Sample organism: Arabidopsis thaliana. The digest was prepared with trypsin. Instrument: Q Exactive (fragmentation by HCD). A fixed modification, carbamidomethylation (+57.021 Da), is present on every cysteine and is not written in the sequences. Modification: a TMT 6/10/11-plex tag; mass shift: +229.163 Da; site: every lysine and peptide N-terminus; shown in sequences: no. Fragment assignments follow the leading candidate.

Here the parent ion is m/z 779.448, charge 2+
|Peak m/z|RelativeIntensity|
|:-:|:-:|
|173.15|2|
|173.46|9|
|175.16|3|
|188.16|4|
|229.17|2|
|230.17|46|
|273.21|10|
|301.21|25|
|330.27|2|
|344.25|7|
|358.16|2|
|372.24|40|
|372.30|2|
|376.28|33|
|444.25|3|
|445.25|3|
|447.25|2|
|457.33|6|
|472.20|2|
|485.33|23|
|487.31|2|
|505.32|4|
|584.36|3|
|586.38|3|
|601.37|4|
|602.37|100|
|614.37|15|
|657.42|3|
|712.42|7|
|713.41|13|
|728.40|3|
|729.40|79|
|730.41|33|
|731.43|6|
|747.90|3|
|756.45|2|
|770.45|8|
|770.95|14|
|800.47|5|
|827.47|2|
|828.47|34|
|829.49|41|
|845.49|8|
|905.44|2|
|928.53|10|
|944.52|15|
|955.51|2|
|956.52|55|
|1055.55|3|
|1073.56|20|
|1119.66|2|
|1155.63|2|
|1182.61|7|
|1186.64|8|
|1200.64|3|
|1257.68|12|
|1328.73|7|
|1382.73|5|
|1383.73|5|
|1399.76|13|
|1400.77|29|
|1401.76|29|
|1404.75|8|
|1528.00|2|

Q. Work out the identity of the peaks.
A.
230.17 → cleaved tag
273.21 → a1
301.21 → b1
344.25 → a2
358.16 → internal-IED
372.24 → b2
376.28 → y1
457.33 → a3
485.33 → b3
487.31 → y2-H2O
505.32 → y2
584.36 → y3-H2O
586.38 → a4
602.37 → y3
614.37 → b4
712.42 → y4-H2O
713.41 → y4-NH3
729.40 → b5
770.45 → p-H2O 2+
770.95 → p-H2O 2+ M+1
800.47 → a6
828.47 → b6
829.49 → y5
928.53 → a7
944.52 → y6
956.52 → b7
1055.55 → y7-H2O
1073.56 → y7
1182.61 → b9
1186.64 → y8
1257.68 → y9

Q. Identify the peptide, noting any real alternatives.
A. AAIEDVQPEK
Confidence: almost certain, 99%

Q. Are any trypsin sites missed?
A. No, none.

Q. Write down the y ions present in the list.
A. y1, y2, y3, y5, y6, y7, y8 and y9.